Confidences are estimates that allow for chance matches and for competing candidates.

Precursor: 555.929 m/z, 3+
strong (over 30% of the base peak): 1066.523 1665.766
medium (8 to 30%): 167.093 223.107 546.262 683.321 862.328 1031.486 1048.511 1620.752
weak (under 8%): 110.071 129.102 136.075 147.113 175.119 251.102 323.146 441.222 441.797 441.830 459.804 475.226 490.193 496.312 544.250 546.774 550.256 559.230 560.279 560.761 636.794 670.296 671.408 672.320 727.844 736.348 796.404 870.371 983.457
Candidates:
* H[Carbamidomethyl]QAFEAELHANADR (fair, 70%)
* [Carbamidomethyl]-HQAFEAELHANADR (speculative, 20%)
Protein: Spectrin alpha chain, non-erythrocytic 1 (SPTAN1, Q13813) | Position in protein: 1592-1605 | Species: Homo sapiens | Measured neutral mass: 1664.765 Da
Annotated peaks for the first candidate:
110.071	imm(H)
167.093	a1
175.119	y1
323.146	b2
475.226	y4
546.262	y5
550.256	prec-NH3^3+
560.761	b9^2+
670.296	b5
672.320	y12^2+
683.321	y6
736.348	y13^2+
796.404	y7
870.371	b7
983.457	b8
1665.766	prec

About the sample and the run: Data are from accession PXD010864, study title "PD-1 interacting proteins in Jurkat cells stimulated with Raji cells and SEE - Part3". In terms of species, the sample is from Homo sapiens. Sample details: strain: Jurkat T cells with Raji B cells; material: cell lysate; extract: Strep-Tactin affinity purification of PD-1 complexes. The digest was prepared with trypsin. MS used: Orbitrap Fusion Lumos. Charge deconvolution was applied to those fragments whose charge was readable.